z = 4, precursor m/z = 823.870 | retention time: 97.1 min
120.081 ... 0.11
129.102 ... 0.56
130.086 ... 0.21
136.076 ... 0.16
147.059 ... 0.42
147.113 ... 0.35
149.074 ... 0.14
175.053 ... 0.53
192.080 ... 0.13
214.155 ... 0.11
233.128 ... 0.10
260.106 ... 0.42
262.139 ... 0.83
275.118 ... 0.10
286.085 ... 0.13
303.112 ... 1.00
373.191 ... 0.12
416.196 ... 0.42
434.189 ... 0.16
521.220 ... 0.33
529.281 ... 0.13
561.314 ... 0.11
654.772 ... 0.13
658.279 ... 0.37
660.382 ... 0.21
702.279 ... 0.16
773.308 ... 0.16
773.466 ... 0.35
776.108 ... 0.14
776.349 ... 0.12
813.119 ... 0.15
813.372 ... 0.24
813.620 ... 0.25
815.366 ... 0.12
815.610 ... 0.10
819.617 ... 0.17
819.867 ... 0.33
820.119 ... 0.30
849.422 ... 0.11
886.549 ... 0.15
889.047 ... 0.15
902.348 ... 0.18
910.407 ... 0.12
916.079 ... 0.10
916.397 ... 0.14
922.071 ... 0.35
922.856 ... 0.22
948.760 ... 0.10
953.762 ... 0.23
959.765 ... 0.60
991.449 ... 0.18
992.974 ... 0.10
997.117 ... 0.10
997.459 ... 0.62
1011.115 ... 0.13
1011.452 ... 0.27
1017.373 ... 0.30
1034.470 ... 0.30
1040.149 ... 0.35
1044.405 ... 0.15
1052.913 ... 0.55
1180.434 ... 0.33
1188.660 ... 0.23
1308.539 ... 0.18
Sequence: (+43.01)-MQILVERFKPYC(+57.02)NFDKYDEDHSGDDK, probability 85%
Mods: carbamylation on the N-terminus and carbamidomethylation on C12; Chemical formula: C143H210N38O48S2; Bonds covered: 17 of 25; Order not fixed by the main ion series: E6-K9, P10-Y11, C12-D15, G23-D24
Marked peaks:
303.112: b2
262.139: y2
997.459: y24+++
959.765: y23+++
129.102: y1-H2O
1052.913: y17++
175.053: b1
147.059: a1
416.196: b3
658.279: y6
1040.149: y25+++
147.113: y1
922.071: y22+++
819.867: parent-NH3++++ isotope
1180.434: y10
521.220: y5
820.119: parent-NH3++++ 2nd isotope
1017.373: y9
1011.452: b24+++ isotope
1188.660: b9
953.762: b22+++
922.856: y15++
130.086: y1-NH3
902.348: y8
1308.539: y11
819.617: parent-NH3++++
702.279: y17+++
773.308: y7
136.076: imm Y
434.189: y4
889.047: y21+++
1044.405: y17-NH3++
654.772: y11++
529.281: b4
286.085: b2-NH3
1011.115: b24+++
561.314: internal ERFK
120.081: imm F
275.118: a2
992.974: b15++

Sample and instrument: Digestion: trypsin. The instrument in this experiment was Orbitrap Exploris 480; ions were fragmented by HCD.